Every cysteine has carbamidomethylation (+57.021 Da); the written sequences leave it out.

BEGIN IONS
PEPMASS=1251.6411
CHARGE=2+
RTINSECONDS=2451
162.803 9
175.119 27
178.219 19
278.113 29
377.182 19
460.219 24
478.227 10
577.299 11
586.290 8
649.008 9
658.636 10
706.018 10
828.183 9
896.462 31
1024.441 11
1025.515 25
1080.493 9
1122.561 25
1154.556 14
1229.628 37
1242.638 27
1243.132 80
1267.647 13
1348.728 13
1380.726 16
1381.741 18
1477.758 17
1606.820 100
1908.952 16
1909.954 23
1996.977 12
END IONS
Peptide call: YNVTVYRPELIENYNQIFAR
Match probability: 99%
Modifications: none | Calculated monoisotopic mass: 2501.2703 Da | Matched intensity: 81% | Bond coverage: 11 of 19 | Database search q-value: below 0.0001
Assigned peaks: 175.119 is y1; 278.113 is b2; 377.182 is b3; 460.219 is b4-H2O; 478.227 is b4; 577.299 is b5; 896.462 is b7; 1025.515 is y8; 1122.561 is b9; 1154.556 is y9; 1242.638 is p-H2O++; 1243.132 is p-NH3++; 1267.647 is y10; 1348.728 is b11; 1380.726 is y11; 1381.741 is y11 isotope; 1477.758 is b12; 1606.820 is y13; 1908.952 is y15-NH3; 1909.954 is y15-NH3 isotope; 1996.977 is b16

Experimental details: The sample derives from Flavobacterium johnsoniae UW101. Conditions of this sample: strain: UW101; extract: SDS-PAGE gel bands, trypsin digest. For digestion, trypsin was used. Measurements were performed with Orbitrap Fusion Lumos as the instrument.